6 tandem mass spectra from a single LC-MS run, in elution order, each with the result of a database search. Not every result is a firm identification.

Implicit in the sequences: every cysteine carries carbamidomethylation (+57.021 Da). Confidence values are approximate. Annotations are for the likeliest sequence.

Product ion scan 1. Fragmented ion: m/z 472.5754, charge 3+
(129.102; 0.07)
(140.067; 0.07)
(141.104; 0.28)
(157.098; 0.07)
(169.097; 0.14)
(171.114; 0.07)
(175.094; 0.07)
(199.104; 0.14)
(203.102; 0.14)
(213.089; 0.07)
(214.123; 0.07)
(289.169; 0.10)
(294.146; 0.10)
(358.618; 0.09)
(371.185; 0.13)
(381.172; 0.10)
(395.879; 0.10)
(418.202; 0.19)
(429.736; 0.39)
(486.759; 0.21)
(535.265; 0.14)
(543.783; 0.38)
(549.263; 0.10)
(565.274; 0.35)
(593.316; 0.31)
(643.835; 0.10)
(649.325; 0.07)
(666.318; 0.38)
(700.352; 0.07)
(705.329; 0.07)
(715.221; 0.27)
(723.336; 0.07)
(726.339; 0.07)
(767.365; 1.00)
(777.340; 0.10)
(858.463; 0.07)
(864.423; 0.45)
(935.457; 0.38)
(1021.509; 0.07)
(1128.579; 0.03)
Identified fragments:
858.463: y7
429.736: y7++
486.759: y8++ +N
543.783: y9++ +N
593.316: y10++ +V
395.879: y10+++
643.835: y11++ +T
129.102: y1-H2O
535.265: y9-NH3++
213.089: b2-H2O
203.102: a2
Likeliest peptide: ETVNNPDRELTK
Probability correct: 0.90
PTMs: none
Molecular formula: C58H98N18O23
Error: -0.6 ppm
Measured neutral mass: 1414.704 Da

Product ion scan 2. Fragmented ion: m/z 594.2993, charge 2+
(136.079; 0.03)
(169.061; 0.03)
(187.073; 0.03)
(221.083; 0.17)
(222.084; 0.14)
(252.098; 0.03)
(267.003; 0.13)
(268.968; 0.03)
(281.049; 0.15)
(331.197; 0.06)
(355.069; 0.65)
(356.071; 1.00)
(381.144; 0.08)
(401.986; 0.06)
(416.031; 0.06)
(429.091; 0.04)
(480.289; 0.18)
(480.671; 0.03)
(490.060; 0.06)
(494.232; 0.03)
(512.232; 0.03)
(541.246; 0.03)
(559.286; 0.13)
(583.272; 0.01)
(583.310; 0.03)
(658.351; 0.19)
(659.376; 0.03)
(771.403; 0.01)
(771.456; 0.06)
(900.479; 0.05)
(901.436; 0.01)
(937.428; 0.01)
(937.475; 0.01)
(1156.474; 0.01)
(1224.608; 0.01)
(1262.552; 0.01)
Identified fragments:
331.197: y3 +PSK
559.286: y5 +NN
658.351: y6 +V
900.479: y8 +EL
187.073: b2 +EG
169.061: b2-H2O
512.232: b5-H2O
937.428: b9-NH3
Likeliest peptide: EGTELVNNPSK
Probability correct: 0.90
PTMs: none
Molecular formula: C49H82N14O20
Error: +0.9 ppm
Measured neutral mass: 1186.584 Da

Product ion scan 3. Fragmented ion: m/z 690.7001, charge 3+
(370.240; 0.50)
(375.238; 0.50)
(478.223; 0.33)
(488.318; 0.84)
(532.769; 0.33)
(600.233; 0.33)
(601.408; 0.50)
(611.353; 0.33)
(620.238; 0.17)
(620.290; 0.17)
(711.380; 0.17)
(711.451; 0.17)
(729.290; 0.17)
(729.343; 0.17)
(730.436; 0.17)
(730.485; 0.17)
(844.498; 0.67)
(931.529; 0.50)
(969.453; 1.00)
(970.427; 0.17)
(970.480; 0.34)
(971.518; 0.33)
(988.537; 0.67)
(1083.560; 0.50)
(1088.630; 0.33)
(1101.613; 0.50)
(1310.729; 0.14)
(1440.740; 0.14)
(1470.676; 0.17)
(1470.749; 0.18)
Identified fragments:
375.238: y3 +LSR
488.318: y4 +L
601.408: y5 +I
730.436: y6 +E
844.498: y7 +N
931.529: y8 +S
988.537: y9 +G
1101.613: y10 +L
370.240: b3 +KIQ
969.453: b10
971.518: y9-NH3
532.769: b11-H2O++
Likeliest peptide: KIQTGGPDGDLGSNEILLSR
Probability correct: 0.90
PTMs: none
Molecular formula: C87H148N26O32
Error: +1.5 ppm
Measured neutral mass: 2069.078 Da

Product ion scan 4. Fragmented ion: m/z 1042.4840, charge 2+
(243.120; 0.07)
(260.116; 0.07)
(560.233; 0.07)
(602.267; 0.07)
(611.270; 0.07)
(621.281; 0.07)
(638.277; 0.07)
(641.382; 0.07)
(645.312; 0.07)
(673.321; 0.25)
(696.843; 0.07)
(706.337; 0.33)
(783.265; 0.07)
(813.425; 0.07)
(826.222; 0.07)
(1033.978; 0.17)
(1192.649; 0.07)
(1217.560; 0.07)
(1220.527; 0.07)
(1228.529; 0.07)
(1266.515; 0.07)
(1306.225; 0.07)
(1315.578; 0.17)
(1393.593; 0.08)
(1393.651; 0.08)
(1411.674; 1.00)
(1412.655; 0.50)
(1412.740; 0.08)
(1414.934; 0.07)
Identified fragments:
1217.560: y9
1411.674: y11 +PP
706.337: y11++
560.233: b6
673.321: b7 +L
1393.651: y11-H2O
1033.978: precursor-NH3++
Likeliest peptide: TSAGNELPPQEAETWYYK
Probability correct: 0.60
Measured neutral mass: 2082.953 Da

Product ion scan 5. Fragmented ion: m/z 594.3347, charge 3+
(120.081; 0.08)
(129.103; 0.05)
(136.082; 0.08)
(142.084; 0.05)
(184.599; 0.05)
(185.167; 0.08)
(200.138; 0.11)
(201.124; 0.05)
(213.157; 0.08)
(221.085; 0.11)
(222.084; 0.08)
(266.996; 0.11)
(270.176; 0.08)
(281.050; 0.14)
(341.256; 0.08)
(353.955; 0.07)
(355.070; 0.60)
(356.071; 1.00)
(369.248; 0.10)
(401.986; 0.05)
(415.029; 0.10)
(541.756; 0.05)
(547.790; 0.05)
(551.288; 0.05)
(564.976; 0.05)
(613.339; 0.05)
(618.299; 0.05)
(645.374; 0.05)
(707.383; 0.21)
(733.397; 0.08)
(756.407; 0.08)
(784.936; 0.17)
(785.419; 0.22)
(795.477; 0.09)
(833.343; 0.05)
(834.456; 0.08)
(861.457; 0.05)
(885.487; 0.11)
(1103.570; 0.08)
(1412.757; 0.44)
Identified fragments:
618.299: y5
1103.570: y9
1412.757: y12 +PVI
756.407: y13++ +V
784.936: y14++ +G
834.456: y15++ +V
213.157: b2 +IV
270.176: b3 +G
369.248: b4 +V
129.103: y1-H2O
185.167: a2
Likeliest peptide: IVGVPVIITRDPENMK
Probability correct: 0.90
PTMs: none
Molecular formula: C79H137N21O23S
Error: -5.3 ppm
Measured neutral mass: 1779.982 Da

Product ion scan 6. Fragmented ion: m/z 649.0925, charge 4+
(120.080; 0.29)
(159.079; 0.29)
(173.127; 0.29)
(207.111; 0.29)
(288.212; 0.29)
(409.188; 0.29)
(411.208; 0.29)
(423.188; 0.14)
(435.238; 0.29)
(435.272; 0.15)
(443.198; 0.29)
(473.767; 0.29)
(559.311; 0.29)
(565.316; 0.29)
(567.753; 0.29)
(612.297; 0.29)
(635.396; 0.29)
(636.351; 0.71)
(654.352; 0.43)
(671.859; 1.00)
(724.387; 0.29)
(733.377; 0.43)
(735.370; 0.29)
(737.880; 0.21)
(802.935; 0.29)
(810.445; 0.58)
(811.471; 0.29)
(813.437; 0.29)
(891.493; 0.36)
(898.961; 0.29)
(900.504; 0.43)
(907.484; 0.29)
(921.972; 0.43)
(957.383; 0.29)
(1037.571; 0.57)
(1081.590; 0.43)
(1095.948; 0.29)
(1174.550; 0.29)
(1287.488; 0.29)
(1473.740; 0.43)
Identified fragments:
635.396: y5
900.504: y7 +QH
1037.571: y8 +H
671.859: y11++ +AAY
1473.740: y12 +M
654.352: b6
810.445: b8 +VG
636.351: b6-H2O
120.080: immonium F
Likeliest peptide: VPWGTIVGPNVMAAYHQHILSFR
Probability correct: 0.90
PTMs: none
Molecular formula: C121H181N33O29S
Error: -0.6 ppm
Measured neutral mass: 2592.341 Da

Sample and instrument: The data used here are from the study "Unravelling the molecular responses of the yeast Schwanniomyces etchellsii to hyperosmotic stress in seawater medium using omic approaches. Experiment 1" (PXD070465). Experimental condition: organism: Schwanniomyces etchellsii; strain: CECT 11406; material: yeast cells. The proteins had been digested by trypsin. Run on TripleTOF 6600+.